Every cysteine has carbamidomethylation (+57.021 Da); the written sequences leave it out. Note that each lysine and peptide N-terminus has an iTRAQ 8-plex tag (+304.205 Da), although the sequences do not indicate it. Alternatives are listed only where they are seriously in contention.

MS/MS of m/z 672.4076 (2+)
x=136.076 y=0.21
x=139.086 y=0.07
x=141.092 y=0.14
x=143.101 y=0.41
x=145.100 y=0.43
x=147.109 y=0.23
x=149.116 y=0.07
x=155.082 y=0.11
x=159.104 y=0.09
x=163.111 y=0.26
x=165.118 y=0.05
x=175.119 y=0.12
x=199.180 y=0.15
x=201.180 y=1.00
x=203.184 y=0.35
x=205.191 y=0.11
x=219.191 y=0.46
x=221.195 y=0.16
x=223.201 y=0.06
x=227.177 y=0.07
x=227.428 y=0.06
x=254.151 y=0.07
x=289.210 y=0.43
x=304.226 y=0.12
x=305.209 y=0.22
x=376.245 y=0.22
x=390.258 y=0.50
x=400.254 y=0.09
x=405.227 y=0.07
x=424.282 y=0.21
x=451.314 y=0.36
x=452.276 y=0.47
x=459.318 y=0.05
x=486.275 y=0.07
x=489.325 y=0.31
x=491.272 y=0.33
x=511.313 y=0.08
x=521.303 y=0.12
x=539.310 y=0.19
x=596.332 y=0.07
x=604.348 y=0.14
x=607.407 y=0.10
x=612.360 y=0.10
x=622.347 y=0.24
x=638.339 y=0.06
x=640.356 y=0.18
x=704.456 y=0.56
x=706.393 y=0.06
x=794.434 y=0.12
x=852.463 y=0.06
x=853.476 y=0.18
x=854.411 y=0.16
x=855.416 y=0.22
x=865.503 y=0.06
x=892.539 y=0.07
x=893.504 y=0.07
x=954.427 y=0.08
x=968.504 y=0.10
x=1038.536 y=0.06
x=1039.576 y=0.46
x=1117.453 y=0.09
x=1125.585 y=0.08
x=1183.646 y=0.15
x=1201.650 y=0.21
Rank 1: FSTPGVK
Reliability: firm, 99%
Mods: only the fixed ones
Chemical formula: C48[13C]14H102N14[15N]2O16
Calculated mass: 1342.8070 Da
Error: -4.7 ppm
Intensity explained: 26%
Backbone bonds with an ion: 6 of 6
Ions assigned: 704.456 is y4, 452.276 is b1, 451.314 is y1, 622.347 is b3-H2O, 305.209 is cleaved tag, 424.282 is a1, 539.310 is b2, 640.356 is b3, 794.434 is b5, 521.303 is b2-H2O, 612.360 is a3, 607.407 is y3, 511.313 is a2, 893.504 is b6, 892.539 is y6, 254.151 is PGV internal, 865.503 is a6

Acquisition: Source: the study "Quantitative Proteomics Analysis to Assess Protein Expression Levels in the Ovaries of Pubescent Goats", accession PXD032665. The specimen is from Capra hircus. Sample conditions: strain: Anhui white goat; material: ovary; itraq mix: prepubertal and pubertal ovaries. Proteins were subjected to digestion with trypsin. The mass spectrometer was Q Exactive HF.